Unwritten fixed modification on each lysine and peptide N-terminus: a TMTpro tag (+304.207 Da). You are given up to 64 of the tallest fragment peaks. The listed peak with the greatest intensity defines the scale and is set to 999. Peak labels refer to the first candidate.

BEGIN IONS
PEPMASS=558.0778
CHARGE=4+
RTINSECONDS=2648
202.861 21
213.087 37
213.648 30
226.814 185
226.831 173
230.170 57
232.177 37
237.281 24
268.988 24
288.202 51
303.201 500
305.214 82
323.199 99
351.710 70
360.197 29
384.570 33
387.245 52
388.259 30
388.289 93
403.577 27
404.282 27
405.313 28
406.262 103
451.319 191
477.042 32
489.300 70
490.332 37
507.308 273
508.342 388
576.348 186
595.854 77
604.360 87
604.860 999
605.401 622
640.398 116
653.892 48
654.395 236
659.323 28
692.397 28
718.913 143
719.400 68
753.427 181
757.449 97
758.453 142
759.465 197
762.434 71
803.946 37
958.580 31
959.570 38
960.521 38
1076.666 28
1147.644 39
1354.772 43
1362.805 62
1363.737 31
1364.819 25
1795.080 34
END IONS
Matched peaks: 213.09 int. PD | 303.20 y3++ | 305.21 whole tag | 406.26 b1 | 451.32 y1 | 489.30 b2-H2O | 490.33 y2-H2O | 507.31 b2 | 508.34 y2 | 576.35 b5++ | 595.85 b6-H2O++ | 604.36 b3 | 604.86 b6++ | 605.40 y3 | 654.40 b7++ | 718.91 b8++ | 753.43 b9-H2O++ | 762.43 b9++ | 803.95 b10-H2O++
Candidate peptides:
* TTPDKGVESTPGK [near certain, 99%]
Formula: C79[13C]21H168N18[15N]6O31
Error: -0.6 ppm
Matched intensity: 66%
Bonds covered: 11 of 12
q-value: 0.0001
Protein: Uncharacterized protein (Bd0150, Q6MRD7)
Position in protein: 38-50
Protein's organism: Bdellovibrio bacteriovorus
Measured neutral mass: 2228.282 Da
Order not shown by the fragments: D4-K5

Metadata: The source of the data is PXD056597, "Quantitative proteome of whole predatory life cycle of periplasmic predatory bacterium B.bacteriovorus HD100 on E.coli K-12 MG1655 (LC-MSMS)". In terms of species, the sample is from Bdellovibrio bacteriovorus HD100. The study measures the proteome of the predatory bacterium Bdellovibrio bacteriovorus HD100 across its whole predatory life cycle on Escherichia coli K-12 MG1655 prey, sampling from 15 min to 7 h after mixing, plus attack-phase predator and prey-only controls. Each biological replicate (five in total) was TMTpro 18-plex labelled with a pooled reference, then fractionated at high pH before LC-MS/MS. Sample details: strain: HD100 and K-12 MG1655; material: cell pellet; genotype: wild type; medium: Ca/HEPES buffer. Enzymatic digestion was performed using trypsin. MS/MS acquired on Orbitrap Fusion Lumos.